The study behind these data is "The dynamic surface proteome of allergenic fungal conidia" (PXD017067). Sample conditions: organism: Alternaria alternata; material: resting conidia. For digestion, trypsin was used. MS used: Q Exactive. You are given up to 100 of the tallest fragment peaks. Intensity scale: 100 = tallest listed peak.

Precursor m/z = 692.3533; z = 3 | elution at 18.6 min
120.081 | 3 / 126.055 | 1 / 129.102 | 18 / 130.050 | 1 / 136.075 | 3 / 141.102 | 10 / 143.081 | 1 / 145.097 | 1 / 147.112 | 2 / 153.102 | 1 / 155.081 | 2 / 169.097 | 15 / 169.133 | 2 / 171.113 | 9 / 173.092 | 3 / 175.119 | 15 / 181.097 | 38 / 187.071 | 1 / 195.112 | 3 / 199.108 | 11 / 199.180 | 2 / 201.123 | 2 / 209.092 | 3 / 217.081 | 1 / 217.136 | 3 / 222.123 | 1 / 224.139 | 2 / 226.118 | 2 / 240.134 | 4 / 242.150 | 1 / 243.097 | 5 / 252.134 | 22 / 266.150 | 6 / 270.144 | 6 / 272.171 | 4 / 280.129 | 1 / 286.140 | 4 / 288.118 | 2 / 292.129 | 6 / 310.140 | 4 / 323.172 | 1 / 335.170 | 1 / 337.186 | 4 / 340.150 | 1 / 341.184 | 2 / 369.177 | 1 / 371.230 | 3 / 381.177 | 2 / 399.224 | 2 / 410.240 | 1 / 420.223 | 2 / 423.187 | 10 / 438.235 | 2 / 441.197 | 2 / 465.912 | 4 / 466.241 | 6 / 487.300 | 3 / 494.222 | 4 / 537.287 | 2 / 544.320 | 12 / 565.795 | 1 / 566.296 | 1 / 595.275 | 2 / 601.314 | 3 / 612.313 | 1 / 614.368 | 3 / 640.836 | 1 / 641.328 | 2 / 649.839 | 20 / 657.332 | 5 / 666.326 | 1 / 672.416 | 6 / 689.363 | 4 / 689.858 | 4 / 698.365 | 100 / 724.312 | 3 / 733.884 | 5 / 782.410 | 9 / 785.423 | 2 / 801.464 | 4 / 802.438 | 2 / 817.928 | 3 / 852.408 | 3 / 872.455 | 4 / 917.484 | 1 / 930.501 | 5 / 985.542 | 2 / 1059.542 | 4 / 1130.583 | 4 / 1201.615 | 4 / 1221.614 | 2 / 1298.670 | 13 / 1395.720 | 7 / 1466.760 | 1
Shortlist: {"(+42.01)-AEPTAPAPPAAEEEKGPSKR": "secure, 99%"}
Mods: acetylation on the N-terminus | Formula: C89H143N25O32 | Monoisotopic mass: 2074.0331 Da | Mass error: +2.4 ppm | Intensity explained: 76% | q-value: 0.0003 | Measured neutral mass: 2074.038 Da | Stretches of unproven order: A1-E2, P17-K19
Peak assignments:
internal-AP-CO: 141.10
internal-AA: 143.08
internal-TA-CO: 145.10
internal-GP: 155.08
internal-AP: 169.10
internal-PT-CO: 171.11
internal-TA: 173.09
y1: 175.12
internal-PT-H2O: 181.10
internal-PP: 195.11
internal-PT: 199.11
internal-APA: 240.13
b2: 243.10
internal-PTA-H2O: 252.13
internal-PAP: 266.15
internal-PTA: 270.14
internal-APAP: 337.19
b3: 340.15
internal-TAPA: 341.18
internal-PAAE: 369.18
b4-H2O: 423.19
internal-PTAPA: 438.24
b4: 441.20
y4: 487.30
b5-H2O: 494.22
y5: 544.32
y10^2+: 565.80
y10^2+ isotope: 566.30
internal-PPAAEE: 595.28
y11^2+: 601.31
y12-H2O^2+: 640.84
y12-NH3^2+: 641.33
y12^2+: 649.84
y6: 672.42
y13-H2O^2+: 689.36
y13-NH3^2+: 689.86
y13^2+: 698.37
y14^2+: 733.88
y15^2+: 782.41
y7: 801.46
y16^2+: 817.93
y8: 930.50
y9: 1059.54
y10: 1130.58
y11: 1201.62
y12: 1298.67
y13: 1395.72
y14: 1466.76